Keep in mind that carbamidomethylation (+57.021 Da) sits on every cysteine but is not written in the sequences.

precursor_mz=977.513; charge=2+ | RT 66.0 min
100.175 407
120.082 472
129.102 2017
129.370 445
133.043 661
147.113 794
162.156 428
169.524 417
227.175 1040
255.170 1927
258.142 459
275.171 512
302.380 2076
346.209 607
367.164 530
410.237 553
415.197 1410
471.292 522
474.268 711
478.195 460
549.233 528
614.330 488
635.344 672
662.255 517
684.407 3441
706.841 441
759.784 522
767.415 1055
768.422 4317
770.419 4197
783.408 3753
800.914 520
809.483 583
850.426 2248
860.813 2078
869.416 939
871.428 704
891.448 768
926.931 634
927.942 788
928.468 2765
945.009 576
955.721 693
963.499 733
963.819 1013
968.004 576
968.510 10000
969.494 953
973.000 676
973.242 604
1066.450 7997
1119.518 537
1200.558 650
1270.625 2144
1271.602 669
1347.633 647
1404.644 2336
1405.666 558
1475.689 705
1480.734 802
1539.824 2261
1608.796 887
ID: [Acetyl]-VLCPSNSSQRVPLQAQK
Estimated confidence: highly likely
Not ruled out: none
Molecular formula: C82H140N26O27S
Calculated monoisotopic mass: 1953.0102 Da
Matched intensity: 43%
Backbone bonds with an ion: 7 of 16
Order not shown by the fragments: V1-L2, P4-V11, P12-L13
Marked peaks:
mz,ion
129.10,y1-H2O+
133.04,Imm-C(cam)
147.11,y1+
227.18,a2+
255.17,b2+
258.14,y2-NH3+
275.17,y2+
346.21,y3+
410.24,int. PLQA
415.20,b3+
474.27,y4+
684.41,y6+
770.42,y14++
850.43,y15++
968.51,precursor-H2O++
1270.63,b11+
1480.73,b13+
1539.82,y14+
1608.80,b14+

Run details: The sample originates from Homo sapiens. Sample details: material: cultured breast cancer cells. Fragmented by HCD.